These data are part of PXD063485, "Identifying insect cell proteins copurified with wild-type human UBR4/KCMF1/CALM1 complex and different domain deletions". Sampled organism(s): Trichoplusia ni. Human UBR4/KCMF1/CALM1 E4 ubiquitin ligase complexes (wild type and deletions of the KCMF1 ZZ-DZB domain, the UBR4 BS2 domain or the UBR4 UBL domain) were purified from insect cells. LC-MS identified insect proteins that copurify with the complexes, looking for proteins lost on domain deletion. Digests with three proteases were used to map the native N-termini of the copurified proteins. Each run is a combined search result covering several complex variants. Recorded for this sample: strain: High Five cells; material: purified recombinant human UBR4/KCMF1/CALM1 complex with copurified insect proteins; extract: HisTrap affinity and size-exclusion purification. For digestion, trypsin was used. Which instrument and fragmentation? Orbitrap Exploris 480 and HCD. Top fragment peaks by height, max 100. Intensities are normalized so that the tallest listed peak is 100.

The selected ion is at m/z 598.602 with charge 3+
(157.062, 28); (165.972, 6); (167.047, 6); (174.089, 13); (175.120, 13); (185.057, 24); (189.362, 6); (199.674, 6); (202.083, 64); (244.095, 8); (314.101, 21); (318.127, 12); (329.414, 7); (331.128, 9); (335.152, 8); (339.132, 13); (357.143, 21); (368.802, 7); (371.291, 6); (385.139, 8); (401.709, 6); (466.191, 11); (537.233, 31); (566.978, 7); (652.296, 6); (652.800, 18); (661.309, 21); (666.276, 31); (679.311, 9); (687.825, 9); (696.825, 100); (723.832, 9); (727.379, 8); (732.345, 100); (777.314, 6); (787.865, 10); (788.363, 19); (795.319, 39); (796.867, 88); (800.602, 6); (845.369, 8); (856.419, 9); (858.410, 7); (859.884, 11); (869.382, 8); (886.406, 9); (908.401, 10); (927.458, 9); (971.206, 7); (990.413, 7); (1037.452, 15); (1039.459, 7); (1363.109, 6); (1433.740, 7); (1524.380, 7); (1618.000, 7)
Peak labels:
m/z 174.089: a2
m/z 175.120: y1
m/z 185.057: b2-NH3
m/z 202.083: b2
m/z 244.095: internal NE
m/z 314.101: b3-NH3
m/z 318.127: y2-NH3
m/z 331.128: b3
m/z 335.152: y2
m/z 385.139: b4-NH3
m/z 466.191: y3
m/z 537.233: y4
m/z 652.296: y10-H2O++
m/z 652.800: y10-NH3++
m/z 661.309: y10++
m/z 666.276: y5
m/z 687.825: y11-H2O++
m/z 696.825: y11++
m/z 723.832: y12-NH3++
m/z 732.345: y12++
m/z 777.314: y6-H2O
m/z 787.865: y13-H2O++
m/z 795.319: y6
m/z 796.867: y13++
m/z 845.369: y14-NH3++
m/z 858.410: a8
m/z 869.382: b8-NH3
m/z 886.406: b8
m/z 908.401: y7
m/z 1037.452: y8
Sequences that fit:
1. SNEAAQREIEEAMC(+57.02)R (very high)
Modified residues: carbamidomethylation on C14; Molecular formula: C69H116N24O28S2; Calculated mass: 1792.7832 Da; Share of listed intensity explained: 75%; Bond coverage: 12 of 14; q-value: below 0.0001; Protein match: Probable splicing factor, arginine/serine-rich 7 (LOC113503821, A0A7E5WLV7); Position in protein: 254-268